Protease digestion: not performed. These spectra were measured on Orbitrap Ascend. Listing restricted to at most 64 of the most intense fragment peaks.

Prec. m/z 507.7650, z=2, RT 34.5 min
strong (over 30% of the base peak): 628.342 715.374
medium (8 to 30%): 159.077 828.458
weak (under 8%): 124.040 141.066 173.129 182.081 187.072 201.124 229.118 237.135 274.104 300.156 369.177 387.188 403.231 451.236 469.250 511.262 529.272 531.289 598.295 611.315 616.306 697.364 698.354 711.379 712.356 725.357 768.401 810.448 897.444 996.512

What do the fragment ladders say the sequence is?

The 2+ precursor at m/z 507.7650 corresponds to a neutral mass of 1013.515 Da.

y ladder from the C-terminus, baseline water + proton = 19.018:
y ion 403.231: +384.213 = residues left unassigned
y ion 531.289: +128.058 = Q
y ion 628.342: +97.053 = P
y ion 715.374: +87.032 = S
y ion 828.458: +113.084 = L/I
What is left from the last y ion to MH+: 186.06 = a gap (could be W, or A + D, or E + G, in either order)

Take a proton (1.007) as the start and read the b series from the N-terminus:
b ion 187.072: +186.065 = a gap (could be W, or A + D, or E + G, in either order)
b ion 300.156: +113.084 = L/I
b ion 387.188: +87.032 = S
b ion 768.401: +381.213 = residues left unassigned
b ion 897.444: +129.043 = E
MH+ less water exceeds the last b ion by 99.07, corresponding to V

Given the precursor mass, the b ion at 768.401 and the y ion at 403.231 break bonds that are 156.10 apart: R

Partial sequence: <gap 186.065>LSPQREV. Mass does not tell L from I, so L stands for either.

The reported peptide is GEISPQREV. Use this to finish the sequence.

GE accounts for the 186.065 gap (calc. 186.064).
The peptide's calculated mass is 1013.514 Da.

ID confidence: 99%
Fragment annotation:
- 628.342: y5
- 715.374: y6
- 828.458: y7
- 159.077: a2
- 201.124: int(IS)
- 187.072: b2
- 387.188: b4
- 300.156: b3
- 403.231: y3
- 531.289: y4
- 173.129: int(IS-28)
- 697.364: y6-18
- 369.177: b4-18
- 897.444: b8
- 810.448: y7-18
- 611.315: y5-17
- 229.118: y2-18
- 698.354: y6-17
- 768.401: b7
- 469.250: int(SPQR)
- 511.262: int(PQRE)